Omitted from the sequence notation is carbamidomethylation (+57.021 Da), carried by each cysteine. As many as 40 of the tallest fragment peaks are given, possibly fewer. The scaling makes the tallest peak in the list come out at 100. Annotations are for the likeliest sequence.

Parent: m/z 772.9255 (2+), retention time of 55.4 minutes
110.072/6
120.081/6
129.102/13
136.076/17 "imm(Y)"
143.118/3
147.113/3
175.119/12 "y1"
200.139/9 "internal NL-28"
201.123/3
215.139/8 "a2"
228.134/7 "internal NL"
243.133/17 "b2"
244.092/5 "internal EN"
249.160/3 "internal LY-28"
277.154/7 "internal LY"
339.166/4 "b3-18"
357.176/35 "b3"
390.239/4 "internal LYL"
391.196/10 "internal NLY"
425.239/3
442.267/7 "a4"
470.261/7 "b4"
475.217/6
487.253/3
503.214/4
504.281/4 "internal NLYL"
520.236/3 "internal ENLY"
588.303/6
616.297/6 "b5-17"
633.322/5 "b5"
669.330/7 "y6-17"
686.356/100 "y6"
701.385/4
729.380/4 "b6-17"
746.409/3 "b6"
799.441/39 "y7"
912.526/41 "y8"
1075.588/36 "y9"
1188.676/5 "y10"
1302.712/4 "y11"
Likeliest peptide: LENLYLLPANQTR (0.99)
Molecular formula: C69H113N19O21
Theoretical neutral mass: 1543.8358 Da
Precursor error: +0.4 ppm
Intensity explained: 87%
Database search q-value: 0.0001
Measured neutral mass: 1543.836 Da

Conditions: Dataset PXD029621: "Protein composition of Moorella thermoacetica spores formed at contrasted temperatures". The sample was taken from Moorella thermoacetica ATCC 39073. Experimental condition: strain: ATCC 39073; material: spores; treatment: sporulation at 55 °C; medium: meat liver agar; extract: total spore protein extract. For digestion, trypsin was used. Precursors were fragmented using HCD; instrument: Exactive Plus.